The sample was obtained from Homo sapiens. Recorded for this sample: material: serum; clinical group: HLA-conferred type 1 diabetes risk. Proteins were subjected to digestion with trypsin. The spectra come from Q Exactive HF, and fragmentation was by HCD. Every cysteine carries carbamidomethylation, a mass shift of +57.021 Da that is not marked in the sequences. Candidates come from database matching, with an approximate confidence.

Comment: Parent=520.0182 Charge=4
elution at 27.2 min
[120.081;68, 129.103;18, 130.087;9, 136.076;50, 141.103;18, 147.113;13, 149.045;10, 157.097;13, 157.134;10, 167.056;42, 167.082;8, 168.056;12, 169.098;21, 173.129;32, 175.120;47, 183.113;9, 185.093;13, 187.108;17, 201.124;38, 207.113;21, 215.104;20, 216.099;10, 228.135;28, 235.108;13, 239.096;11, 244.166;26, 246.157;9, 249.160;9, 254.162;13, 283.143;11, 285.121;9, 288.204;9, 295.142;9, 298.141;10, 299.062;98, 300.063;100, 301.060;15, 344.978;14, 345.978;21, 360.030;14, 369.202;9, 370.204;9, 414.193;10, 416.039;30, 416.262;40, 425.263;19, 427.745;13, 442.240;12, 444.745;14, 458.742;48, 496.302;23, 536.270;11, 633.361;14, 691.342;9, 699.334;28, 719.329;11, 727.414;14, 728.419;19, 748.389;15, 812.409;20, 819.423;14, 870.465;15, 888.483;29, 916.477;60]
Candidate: VDLSFSPSQSLPAS[+27.9949]HAHLR [very likely]
PTMs: formylation on S14
Molecular formula: C91H141N27O29
Theoretical neutral mass: 2076.0389 Da
Precursor mass error: +2.3 ppm
Intensity explained: 25%
Bond coverage: 9 of 18
Protein match: Alpha-2-macroglobulin (A2M, P01023)
Position in protein: 568-586
Measured neutral mass: 2076.044 Da
Stretches of unproven order: V1-D2, L3-L11
Interpreted peaks:
imm. F	120.081
y(8)+	916.477
y(8)++	458.742
y(1)+	175.120
y(4)+	496.302
b(2)+	215.104
y(3)+	425.263
a(2)+	187.108
y(6)+	748.389
y(5)+	633.361
y(7)+	819.423
y(2)+	288.204